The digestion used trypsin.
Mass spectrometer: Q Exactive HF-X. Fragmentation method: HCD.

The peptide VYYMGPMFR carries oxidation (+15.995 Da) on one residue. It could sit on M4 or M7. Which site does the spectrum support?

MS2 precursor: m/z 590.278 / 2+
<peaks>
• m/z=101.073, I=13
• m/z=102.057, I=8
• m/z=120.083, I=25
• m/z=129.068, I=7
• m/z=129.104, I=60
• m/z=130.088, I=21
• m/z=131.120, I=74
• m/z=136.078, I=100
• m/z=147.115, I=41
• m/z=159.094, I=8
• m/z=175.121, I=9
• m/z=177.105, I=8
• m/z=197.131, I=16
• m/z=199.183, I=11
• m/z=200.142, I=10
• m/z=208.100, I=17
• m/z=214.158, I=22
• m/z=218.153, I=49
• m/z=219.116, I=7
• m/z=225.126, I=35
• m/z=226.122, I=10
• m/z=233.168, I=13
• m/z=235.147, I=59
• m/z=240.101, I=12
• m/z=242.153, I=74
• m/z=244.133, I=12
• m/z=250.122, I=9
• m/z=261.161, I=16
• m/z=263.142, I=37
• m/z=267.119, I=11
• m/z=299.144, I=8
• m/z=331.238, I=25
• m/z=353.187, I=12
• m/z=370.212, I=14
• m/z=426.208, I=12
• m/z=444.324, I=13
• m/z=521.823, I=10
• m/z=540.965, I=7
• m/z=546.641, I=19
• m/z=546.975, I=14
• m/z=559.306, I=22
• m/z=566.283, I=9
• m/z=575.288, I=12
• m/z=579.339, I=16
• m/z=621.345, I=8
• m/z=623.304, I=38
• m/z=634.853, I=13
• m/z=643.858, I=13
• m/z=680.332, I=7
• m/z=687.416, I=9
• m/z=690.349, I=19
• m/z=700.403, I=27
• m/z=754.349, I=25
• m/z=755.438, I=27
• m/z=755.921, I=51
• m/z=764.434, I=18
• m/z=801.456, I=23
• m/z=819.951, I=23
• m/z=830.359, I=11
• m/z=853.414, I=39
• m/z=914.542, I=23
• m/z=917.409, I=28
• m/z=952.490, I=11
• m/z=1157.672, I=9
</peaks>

Site assignment: M7 (VYYMGPM(+15.99)FR). Ion evidence (y4 at 566.283 and y5 at 623.304) fits M7, not M4.

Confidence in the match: 99%
Ions assigned:
120.083: F immonium
136.078: Y immonium
175.121: y1
235.147: a2
263.142: b2
426.208: b3
559.306: y5-CH4SO
566.283: y4
623.304: y5
690.349: y6-CH4SO
754.349: y6
853.414: y7-CH4SO
917.409: y7